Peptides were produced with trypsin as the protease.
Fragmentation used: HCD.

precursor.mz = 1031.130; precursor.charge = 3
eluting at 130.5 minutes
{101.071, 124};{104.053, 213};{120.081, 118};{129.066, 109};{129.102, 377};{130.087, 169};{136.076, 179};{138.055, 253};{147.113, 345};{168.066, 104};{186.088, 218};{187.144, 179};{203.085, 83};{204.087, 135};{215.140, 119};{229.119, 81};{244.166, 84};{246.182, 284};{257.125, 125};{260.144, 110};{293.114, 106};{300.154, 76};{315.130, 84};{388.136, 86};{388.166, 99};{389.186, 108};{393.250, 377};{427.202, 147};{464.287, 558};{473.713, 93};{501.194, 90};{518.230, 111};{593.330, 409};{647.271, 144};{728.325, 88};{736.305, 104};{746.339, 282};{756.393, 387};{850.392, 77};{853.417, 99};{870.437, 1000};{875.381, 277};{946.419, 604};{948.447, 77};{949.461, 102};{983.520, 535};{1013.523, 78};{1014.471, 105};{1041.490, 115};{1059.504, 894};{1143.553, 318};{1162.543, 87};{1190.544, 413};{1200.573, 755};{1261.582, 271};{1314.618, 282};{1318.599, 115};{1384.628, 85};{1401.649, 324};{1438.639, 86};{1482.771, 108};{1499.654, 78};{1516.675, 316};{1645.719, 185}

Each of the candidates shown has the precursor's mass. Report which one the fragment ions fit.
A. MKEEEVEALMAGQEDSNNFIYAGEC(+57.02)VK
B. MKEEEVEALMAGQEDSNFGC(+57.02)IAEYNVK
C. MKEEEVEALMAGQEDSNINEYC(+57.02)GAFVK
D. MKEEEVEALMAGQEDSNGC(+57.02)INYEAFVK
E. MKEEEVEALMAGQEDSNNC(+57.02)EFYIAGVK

Answer: D

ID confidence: 99%
Fragment annotation:
m/z 101.071: imm. Q
m/z 104.053: imm. M
m/z 120.081: imm. F
m/z 129.066: internal AG
m/z 129.102: y1-H2O
m/z 130.087: y1-NH3
m/z 136.076: imm. Y
m/z 147.113: y1
m/z 186.088: internal GQ
m/z 203.085: internal MA
m/z 229.119: internal EV
m/z 246.182: y2
m/z 257.125: internal AGQ
m/z 260.144: b2
m/z 293.114: internal YE
m/z 300.154: internal VEA
m/z 315.130: internal GQE
m/z 388.136: internal EEE
m/z 388.166: internal C(+57.02)IN
m/z 389.186: b3
m/z 393.250: y3
m/z 464.287: y4
m/z 473.713: b8 2+
m/z 518.230: b4
m/z 593.330: y5
m/z 647.271: b5
m/z 728.325: b6-H2O
m/z 746.339: b6
m/z 756.393: y6
m/z 853.417: y7-NH3
m/z 870.437: y7
m/z 875.381: b7
m/z 946.419: b8
m/z 983.520: y8
m/z 1041.490: b9-H2O
m/z 1059.504: b9
m/z 1143.553: y9
m/z 1162.543: a10
m/z 1190.544: b10
m/z 1200.573: y10
m/z 1261.582: b11
m/z 1314.618: y11
m/z 1318.599: b12
m/z 1384.628: y12-NH3
m/z 1401.649: y12
m/z 1499.654: y13-NH3
m/z 1516.675: y13
m/z 1645.719: y14